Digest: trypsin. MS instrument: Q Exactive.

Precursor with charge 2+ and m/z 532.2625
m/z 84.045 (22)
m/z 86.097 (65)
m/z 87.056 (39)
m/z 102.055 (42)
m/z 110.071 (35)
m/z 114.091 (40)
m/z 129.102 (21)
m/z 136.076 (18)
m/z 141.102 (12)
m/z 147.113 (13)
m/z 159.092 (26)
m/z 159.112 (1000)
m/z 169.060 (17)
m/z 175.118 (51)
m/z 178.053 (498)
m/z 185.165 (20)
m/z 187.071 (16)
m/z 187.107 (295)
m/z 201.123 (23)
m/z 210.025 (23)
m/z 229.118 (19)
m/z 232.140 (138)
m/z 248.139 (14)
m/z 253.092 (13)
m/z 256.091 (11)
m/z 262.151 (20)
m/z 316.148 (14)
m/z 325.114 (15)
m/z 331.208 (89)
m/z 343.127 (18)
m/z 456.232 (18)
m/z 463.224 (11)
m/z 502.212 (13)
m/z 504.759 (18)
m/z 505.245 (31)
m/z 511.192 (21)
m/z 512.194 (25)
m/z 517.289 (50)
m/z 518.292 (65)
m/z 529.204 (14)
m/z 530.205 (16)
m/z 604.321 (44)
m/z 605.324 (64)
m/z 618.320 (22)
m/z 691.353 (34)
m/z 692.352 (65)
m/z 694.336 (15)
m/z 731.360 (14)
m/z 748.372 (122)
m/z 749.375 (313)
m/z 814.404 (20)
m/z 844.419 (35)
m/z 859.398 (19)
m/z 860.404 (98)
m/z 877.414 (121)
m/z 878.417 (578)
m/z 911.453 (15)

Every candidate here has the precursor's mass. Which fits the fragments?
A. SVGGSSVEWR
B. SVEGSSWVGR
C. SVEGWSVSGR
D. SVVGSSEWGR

(B)
Tally of matched b and y ions: 3 for A, 10 for B, 7 for C and 4 for D.

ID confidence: 99%
Identified fragments:
175.118 y1 +R
232.140 y2 +G
331.208 y3 +V
517.289 y4 +W
604.321 y5 +S
691.353 y6 +S
748.372 y7 +G
877.414 y8 +E
187.107 b2 +SV
316.148 b3 +E
859.398 y8-H2O
159.112 a2
169.060 EG-H2O internal
187.071 EG internal
201.123 VE-CO internal
229.118 VE internal
84.045 immonium E-H2O
102.055 immonium E
159.092 immonium W